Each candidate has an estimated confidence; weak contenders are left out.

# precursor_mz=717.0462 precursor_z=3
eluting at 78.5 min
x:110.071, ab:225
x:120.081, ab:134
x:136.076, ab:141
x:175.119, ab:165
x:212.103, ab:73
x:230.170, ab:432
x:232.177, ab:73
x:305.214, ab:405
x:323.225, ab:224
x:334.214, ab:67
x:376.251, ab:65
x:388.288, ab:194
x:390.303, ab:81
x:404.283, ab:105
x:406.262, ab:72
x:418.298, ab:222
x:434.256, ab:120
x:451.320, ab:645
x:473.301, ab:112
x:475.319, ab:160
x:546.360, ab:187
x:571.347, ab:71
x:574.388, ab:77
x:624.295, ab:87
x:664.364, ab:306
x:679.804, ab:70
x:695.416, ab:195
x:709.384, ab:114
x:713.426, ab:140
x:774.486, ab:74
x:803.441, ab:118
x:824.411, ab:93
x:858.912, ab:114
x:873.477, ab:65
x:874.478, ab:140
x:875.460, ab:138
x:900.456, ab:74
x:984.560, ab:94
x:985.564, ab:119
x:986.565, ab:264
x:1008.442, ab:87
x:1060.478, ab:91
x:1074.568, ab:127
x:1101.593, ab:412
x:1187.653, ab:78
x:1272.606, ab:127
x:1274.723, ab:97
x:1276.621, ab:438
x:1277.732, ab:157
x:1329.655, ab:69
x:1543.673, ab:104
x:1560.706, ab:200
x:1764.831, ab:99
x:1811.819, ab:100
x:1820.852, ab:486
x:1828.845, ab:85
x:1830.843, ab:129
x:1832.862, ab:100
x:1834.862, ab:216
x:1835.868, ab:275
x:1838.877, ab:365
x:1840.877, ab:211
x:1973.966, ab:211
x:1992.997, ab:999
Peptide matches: none found

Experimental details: This sample is of Mus musculus origin. Recorded for this sample: material: chondrocytes; extract: total protein (unenriched); fraction: 05. The digestion used trypsin. Source instrument: Orbitrap Fusion Lumos.